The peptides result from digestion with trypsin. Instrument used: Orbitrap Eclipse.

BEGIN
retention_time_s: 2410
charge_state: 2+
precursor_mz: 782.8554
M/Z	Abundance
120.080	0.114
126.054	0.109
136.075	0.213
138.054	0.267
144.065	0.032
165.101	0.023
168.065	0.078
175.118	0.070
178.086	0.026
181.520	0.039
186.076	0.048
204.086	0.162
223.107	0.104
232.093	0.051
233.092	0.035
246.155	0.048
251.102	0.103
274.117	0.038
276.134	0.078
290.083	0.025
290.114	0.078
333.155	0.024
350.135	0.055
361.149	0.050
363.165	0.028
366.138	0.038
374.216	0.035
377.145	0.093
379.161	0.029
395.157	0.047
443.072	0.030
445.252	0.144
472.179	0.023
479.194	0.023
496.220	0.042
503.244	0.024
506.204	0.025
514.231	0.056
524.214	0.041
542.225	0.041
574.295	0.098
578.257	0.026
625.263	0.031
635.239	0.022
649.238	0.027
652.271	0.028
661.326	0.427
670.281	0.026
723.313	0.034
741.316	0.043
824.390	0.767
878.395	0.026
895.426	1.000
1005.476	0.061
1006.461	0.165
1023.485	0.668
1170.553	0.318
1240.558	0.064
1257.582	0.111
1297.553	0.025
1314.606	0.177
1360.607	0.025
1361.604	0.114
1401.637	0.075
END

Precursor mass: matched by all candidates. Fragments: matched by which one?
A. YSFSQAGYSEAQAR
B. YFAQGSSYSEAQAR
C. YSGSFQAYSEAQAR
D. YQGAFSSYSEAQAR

Answer: C
The number of matched b and y ions is 11 for A, 9 for B, 18 for C and 9 for D.

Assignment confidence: very strong
Identified fragments: y1 (175.118), y2 (246.155), y3 (374.216), y4 (445.252), y5 (574.295), y6 (661.326), y7 (824.390), y8 (895.426), y9 (1023.485), y10 (1170.553), y11 (1257.582), y12 (1314.606), y13 (1401.637), b2 (251.102), b4 (395.157), b5 (542.225), b6 (670.281), b7 (741.316), y8-NH3 (878.395), y9-H2O (1005.476), y9-NH3 (1006.461), y9-H2O^2+ (503.244), y11-NH3 (1240.558), b2-H2O (233.092), b3-H2O (290.114), b4-H2O (377.145), b5-H2O (524.214), b6-H2O (652.271), b7-H2O (723.313), a2 (223.107), a5 (514.231), SGS internal (232.093), FQ internal (276.134), SFQ internal (363.165), SGSF internal (379.161), F immonium (120.080), Y immonium (136.075)